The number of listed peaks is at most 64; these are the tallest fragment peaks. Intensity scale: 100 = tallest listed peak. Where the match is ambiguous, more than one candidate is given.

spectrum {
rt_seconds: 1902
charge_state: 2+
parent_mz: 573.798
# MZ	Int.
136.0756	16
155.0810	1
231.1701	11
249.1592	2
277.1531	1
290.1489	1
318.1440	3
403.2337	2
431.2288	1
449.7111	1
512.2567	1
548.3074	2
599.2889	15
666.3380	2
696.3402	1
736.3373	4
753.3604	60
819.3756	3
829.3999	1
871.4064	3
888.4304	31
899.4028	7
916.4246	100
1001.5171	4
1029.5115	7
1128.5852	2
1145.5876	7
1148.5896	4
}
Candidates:
* SPRSGNPGYIV (0.99)
Modifications: none; Chemical formula: C50H79N15O16; Share of listed intensity explained: 92%; Bond coverage: 5 of 10; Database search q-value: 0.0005; Protein: Tectonic-3 (TCTN3, Q6NUS6); Protein positions: 377-387; Species: Homo sapiens; Order not fixed by the main ion series: S1-N6
Assigned peaks: y2 +IV (231.1701), y5 +PGY (548.3074), b6 (599.2889), b7 +P (696.3402), b8 +G (753.3604), b9 +Y (916.4246), b10 +I (1029.5115), b8-NH3 (736.3373), b9-NH3 (899.4028), b9-H2O^2+ (449.7111), a9 (888.4304), a10 (1001.5171), PG internal (155.0810), YI-CO internal (249.1592), YI internal (277.1531), PGY internal (318.1440), PGYI internal (431.2288), PRSGN internal (512.2567), imm. Y (136.0756)

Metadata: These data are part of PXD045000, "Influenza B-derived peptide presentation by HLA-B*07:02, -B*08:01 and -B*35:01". The analysed material came from Homo sapiens. Experimental condition: strain: C1R.B*07:02; material: B-lymphoblastoid cells; genotype: transfected with HLA-B*07:02; treatment: uninfected; extract: HLA class I peptides immunopurified with W6/32 antibody; fraction: pool 3. The peptides were analyzed without enzymatic digestion. Source instrument: Q Exactive.